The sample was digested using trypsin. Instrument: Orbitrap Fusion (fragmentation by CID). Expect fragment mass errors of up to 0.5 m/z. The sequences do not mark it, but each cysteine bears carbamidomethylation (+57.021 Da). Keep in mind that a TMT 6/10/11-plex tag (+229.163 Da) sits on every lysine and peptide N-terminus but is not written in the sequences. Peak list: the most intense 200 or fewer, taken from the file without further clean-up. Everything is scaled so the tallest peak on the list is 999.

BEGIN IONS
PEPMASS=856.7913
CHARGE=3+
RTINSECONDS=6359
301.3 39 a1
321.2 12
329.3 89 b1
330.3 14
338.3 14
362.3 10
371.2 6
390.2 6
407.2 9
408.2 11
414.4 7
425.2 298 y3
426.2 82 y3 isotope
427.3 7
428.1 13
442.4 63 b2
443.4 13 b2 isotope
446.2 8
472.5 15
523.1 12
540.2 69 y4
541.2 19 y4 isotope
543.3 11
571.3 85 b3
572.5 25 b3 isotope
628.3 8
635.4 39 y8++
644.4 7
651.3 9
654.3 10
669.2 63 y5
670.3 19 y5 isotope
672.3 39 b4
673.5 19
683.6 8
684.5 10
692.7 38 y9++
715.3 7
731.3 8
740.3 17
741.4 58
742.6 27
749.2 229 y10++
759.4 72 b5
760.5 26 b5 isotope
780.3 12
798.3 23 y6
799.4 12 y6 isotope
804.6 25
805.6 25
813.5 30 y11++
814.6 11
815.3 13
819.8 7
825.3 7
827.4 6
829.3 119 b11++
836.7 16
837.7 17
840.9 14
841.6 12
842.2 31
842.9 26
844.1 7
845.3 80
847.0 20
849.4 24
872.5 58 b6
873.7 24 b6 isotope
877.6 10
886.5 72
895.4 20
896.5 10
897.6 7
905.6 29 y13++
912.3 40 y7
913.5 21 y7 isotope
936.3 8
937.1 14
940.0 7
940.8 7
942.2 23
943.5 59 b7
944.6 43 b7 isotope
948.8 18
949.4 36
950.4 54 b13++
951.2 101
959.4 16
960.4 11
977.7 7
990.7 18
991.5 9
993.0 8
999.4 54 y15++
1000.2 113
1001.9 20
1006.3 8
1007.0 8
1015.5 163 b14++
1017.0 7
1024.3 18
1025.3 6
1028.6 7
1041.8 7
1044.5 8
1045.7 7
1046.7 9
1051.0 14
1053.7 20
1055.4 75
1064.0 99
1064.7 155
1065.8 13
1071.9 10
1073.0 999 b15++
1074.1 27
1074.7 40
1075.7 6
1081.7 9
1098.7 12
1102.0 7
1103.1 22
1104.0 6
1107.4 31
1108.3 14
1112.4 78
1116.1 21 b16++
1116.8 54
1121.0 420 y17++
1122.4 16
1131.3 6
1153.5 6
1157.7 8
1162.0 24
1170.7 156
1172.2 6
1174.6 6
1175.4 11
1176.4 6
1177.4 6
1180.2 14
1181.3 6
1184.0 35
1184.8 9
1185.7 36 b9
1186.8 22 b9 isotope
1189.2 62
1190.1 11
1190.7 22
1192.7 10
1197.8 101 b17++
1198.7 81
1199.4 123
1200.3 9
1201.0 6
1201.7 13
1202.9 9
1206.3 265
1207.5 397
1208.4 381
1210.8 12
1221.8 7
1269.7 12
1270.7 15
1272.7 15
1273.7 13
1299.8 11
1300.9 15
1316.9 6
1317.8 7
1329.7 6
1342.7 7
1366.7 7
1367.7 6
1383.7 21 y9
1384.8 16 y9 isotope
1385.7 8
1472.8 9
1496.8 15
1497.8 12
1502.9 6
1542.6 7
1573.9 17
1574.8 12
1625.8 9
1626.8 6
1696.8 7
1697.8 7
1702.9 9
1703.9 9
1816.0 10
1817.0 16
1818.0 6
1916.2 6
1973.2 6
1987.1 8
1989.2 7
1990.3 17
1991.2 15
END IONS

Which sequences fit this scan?
VIETSLAELNKNEEDSYR
ID confidence: high